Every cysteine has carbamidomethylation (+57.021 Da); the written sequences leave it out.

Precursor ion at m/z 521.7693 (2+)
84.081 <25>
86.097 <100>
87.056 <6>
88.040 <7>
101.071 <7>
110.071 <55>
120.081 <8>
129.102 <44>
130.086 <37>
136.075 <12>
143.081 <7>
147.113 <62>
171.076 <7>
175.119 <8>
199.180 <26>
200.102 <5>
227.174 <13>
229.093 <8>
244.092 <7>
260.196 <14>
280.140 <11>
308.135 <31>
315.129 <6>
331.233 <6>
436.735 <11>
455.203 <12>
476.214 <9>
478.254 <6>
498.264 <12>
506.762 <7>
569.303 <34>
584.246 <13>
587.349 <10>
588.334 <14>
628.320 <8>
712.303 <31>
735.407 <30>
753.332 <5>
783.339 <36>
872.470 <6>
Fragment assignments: 147.113 y1 | 260.196 y2 | 331.233 y3 | 588.334 y5 | 735.407 y6 | 436.735 y7(2+) | 171.076 b2 | 308.135 b3 | 455.203 b4 | 584.246 b5 | 712.303 b6 | 783.339 b7 | 129.102 y1-H2O | 130.086 y1-NH3 | 143.081 a2 | 280.140 a3 | 200.102 internal QA | 476.214 internal FEQA | 84.081 imm K-NH3 | 86.097 imm L/I | 101.071 imm Q | 110.071 imm H | 120.081 imm F
Call: (+26.02)-SGHFEQAIK 0.75

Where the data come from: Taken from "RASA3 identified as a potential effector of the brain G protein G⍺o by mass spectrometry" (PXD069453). The sample was obtained from Mus musculus. Protein digestion was performed with trypsin. Run on Q Exactive Plus, fragmented with HCD.